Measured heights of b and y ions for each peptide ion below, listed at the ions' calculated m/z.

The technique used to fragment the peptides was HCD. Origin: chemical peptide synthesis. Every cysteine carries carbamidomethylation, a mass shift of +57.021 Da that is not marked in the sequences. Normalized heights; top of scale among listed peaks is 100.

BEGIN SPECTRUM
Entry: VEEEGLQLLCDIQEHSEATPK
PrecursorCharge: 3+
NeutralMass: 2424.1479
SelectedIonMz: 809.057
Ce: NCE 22
* 147.113: 17 "y1"
* 229.118: 66 "b2"
* 244.166: 14 "y2"
* 358.161: 24 "b3"
* 487.203: 18 "b4"
* 544.225: 16 "b5"
* 657.309: 39 "b6"
* 707.817: 46 "y12++"
* 764.359: 48 "y13++"
* 820.901: 51 "y14++"
* 884.930: 75 "y15++"
* 898.452: 18 "b8"
* 969.983: 68 "y17++"
* 1034.504: 39 "y18++"
* 1099.026: 100 "y19++"
END SPECTRUM

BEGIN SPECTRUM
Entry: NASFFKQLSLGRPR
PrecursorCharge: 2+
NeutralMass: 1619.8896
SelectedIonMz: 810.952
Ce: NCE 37
* 175.119: 100 "y1"
* 186.087: 59 "b2"
* 272.172: 46 "y2"
* 685.410: 22 "y6"
* 718.412: 24 "y12++"
* 798.494: 31 "y7"
* 926.553: 40 "y8"
* 1054.648: 21 "y9"
END SPECTRUM

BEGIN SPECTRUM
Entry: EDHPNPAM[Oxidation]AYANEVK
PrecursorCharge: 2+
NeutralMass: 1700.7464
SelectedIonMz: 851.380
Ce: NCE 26
* 147.113: 19 "y1"
* 246.181: 27 "y2"
* 375.224: 5 "y3"
* 382.136: 100 "b3"
* 489.267: 6 "y4"
* 560.304: 5 "y5"
* 593.231: 38 "b5"
* 660.816: 58 "y12++"
* 723.367: 5 "y6"
* 728.794: 28 "b13++"
* 729.346: 73 "y13++"
* 778.328: 6 "b14++"
* 786.859: 19 "y14++"
* 794.404: 15 "y7"
* 908.357: 5 "b8"
* 1109.530: 42 "y10"
* 1142.457: 6 "b10"
* 1213.494: 6 "b11"
* 1320.625: 87 "y12"
* 1456.580: 7 "b13"
END SPECTRUM

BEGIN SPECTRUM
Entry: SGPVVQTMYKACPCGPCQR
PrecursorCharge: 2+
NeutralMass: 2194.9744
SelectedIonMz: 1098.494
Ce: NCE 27
* 440.250: 52 "b5"
* 874.366: 100 "y7"
* 928.407: 77 "y15++"
* 1034.396: 83 "y8"
* 1105.434: 94 "y9"
* 1162.593: 50 "b11"
* 1233.529: 57 "y10"
* 1322.623: 51 "b12"
* 1396.592: 80 "y11"
* 1527.632: 68 "y12"
* 1628.680: 46 "y13"
* 1756.739: 48 "y14"
END SPECTRUM

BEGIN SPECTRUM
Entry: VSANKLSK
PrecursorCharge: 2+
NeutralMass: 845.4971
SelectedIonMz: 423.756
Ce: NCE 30
* 147.113: 15 "y1"
* 187.108: 21 "b2"
* 234.145: 12 "y2"
* 295.187: 3 "y5++"
* 330.706: 9 "y6++"
* 347.229: 11 "y3"
* 372.188: 1 "b4"
* 374.222: 58 "y7++"
* 475.324: 8 "y4"
* 589.367: 20 "y5"
* 613.367: 4 "b6"
* 660.404: 48 "y6"
* 700.399: 3 "b7"
* 747.436: 100 "y7"
END SPECTRUM

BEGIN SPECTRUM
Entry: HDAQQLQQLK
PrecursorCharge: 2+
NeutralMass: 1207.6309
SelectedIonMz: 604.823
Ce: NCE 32
* 147.113: 28 "y1"
* 253.093: 100 "b2"
* 260.197: 26 "y2"
* 290.627: 6 "b5++"
* 324.130: 16 "b3"
* 347.169: 16 "b6++"
* 388.255: 17 "y3"
* 411.199: 10 "b7++"
* 452.189: 21 "b4"
* 475.228: 11 "b8++"
* 516.314: 14 "y4"
* 531.770: 5 "b9++"
* 580.247: 34 "b5"
* 629.398: 16 "y5"
* 693.331: 31 "b6"
* 757.457: 12 "y6"
* 821.390: 26 "b7"
* 885.515: 13 "y7"
* 949.449: 31 "b8"
* 956.552: 63 "y8"
* 1062.533: 12 "b9"
* 1071.579: 54 "y9"
END SPECTRUM

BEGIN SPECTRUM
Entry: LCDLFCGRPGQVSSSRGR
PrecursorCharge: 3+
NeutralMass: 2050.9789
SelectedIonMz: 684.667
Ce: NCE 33
* 175.119: 61 "y1"
* 232.140: 15 "y2"
* 274.122: 59 "b2"
* 389.149: 100 "b3"
* 502.233: 13 "b4"
* 515.773: 26 "y10++"
* 622.334: 20 "y12++"
* 702.350: 58 "y13++"
* 775.884: 75 "y14++"
* 832.426: 43 "y15++"
* 889.939: 100 "y16++"
* 969.955: 50 "y17++"
END SPECTRUM

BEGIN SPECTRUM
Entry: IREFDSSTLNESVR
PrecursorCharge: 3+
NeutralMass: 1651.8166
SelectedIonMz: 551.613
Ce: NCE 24
* 175.119: 5 "y1"
* 245.635: 1 "y4++"
* 270.192: 1 "b2"
* 274.187: 3 "y2"
* 302.656: 6 "y5++"
* 331.169: 3 "b5++"
* 359.198: 10 "y6++"
* 361.219: 19 "y3"
* 374.685: 7 "b6++"
* 399.235: 1 "b3"
* 409.722: 5 "y7++"
* 418.201: 2 "b7++"
* 453.238: 1 "y8++"
* 468.725: 4 "b8++"
* 490.262: 26 "y4"
* 496.754: 1 "y9++"
* 525.267: 3 "b9++"
* 546.303: 2 "b4"
* 554.267: 1 "y10++"
* 582.288: 2 "b10++"
* 604.305: 100 "y5"
* 646.810: 4 "b11++"
* 661.330: 10 "b5"
* 690.326: 1 "b12++"
* 717.389: 26 "y6"
* 748.362: 13 "b6"
* 770.374: 1 "y13++"
* 818.437: 8 "y7"
* 835.394: 12 "b7"
* 905.469: 2 "y8"
* 936.442: 26 "b8"
* 992.501: 1 "y9"
* 1049.526: 5 "b9"
* 1163.569: 1 "b10"
END SPECTRUM

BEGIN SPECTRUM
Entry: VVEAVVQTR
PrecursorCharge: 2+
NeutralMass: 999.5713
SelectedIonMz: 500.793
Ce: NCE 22
* 175.119: 3 "y1"
* 199.144: 100 "b2"
* 252.150: 1 "y4++"
* 276.167: 10 "y2"
* 301.685: 2 "y5++"
* 328.187: 23 "b3"
* 337.203: 1 "y6++"
* 399.224: 29 "b4"
* 401.725: 15 "y7++"
* 404.225: 20 "y3"
* 451.259: 11 "y8++"
* 498.292: 15 "b5"
* 503.294: 43 "y4"
* 597.361: 3 "b6"
* 602.362: 22 "y5"
* 673.399: 27 "y6"
* 725.419: 1 "b7"
* 802.442: 74 "y7"
* 826.467: 1 "b8"
* 901.510: 3 "y8"
END SPECTRUM

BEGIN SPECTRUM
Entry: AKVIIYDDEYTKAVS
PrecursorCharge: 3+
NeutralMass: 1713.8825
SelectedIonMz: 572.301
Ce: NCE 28
* 106.050: 100 "y1"
* 200.139: 43 "b2"
* 205.118: 24 "y2"
* 299.208: 35 "b3"
* 334.684: 20 "y6++"
* 402.237: 6 "b7++"
* 404.250: 22 "y4"
* 412.292: 64 "b4"
* 459.750: 8 "b8++"
* 505.298: 76 "y5"
* 525.376: 87 "b5"
* 595.764: 7 "y10++"
* 668.361: 78 "y6"
* 688.439: 24 "b6"
* 720.374: 12 "b12++"
* 755.893: 68 "b13++"
* 797.404: 10 "y7"
* 803.466: 33 "b7"
* 805.427: 13 "b14++"
* 912.431: 12 "y8"
* 918.493: 26 "b8"
* 1027.458: 13 "y9"
* 1047.536: 27 "b9"
* 1210.599: 9 "b10"
* 1311.647: 16 "b11"
END SPECTRUM

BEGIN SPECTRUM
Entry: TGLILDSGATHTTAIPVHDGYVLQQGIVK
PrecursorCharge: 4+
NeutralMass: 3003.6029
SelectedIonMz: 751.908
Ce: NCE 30
* 147.113: 14 "y1"
* 159.076: 27 "b2"
* 246.181: 14 "y2"
* 272.160: 100 "b3"
* 385.245: 26 "b4"
* 416.287: 5 "y4"
* 498.329: 4 "b5"
* 544.345: 6 "y5"
* 678.867: 35 "y12++"
* 692.713: 4 "y19+++"
* 769.081: 5 "y22+++"
* 776.928: 31 "y14++"
* 778.409: 4 "b23+++"
* 785.488: 10 "y7"
* 798.092: 13 "y23+++"
* 824.949: 6 "b17++"
* 836.434: 41 "y24+++"
* 874.129: 78 "y25+++"
* 884.556: 8 "y8"
* 911.824: 26 "y26+++"
* 968.526: 4 "y28+++"
* 970.036: 7 "y18++"
* 1038.565: 6 "y19++"
* 1104.641: 14 "y10"
* 1219.668: 17 "y11"
* 1356.727: 5 "y12"
* 1552.848: 5 "y14"
END SPECTRUM

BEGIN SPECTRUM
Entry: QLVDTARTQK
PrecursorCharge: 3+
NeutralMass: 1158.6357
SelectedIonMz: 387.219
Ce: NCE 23
* 147.113: 11 "y1"
* 242.150: 4 "b2"
* 302.182: 3 "y5++"
* 352.706: 41 "y6++"
* 376.219: 3 "y3"
* 410.220: 100 "y7++"
* 459.754: 95 "y8++"
* 516.296: 24 "y9++"
* 532.320: 5 "y4"
* 603.357: 4 "y5"
* 704.405: 5 "y6"
* 819.432: 7 "y7"
END SPECTRUM

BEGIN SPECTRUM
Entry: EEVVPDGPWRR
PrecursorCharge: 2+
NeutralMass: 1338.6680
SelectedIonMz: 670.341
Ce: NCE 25
* 175.119: 9 "y1"
* 336.190: 58 "y5++"
* 358.161: 11 "b3"
* 442.230: 17 "y7++"
* 457.229: 20 "b4"
* 541.299: 16 "y9++"
* 605.820: 18 "y10++"
* 669.309: 28 "b6"
* 671.374: 100 "y5"
* 883.453: 5 "y7"
END SPECTRUM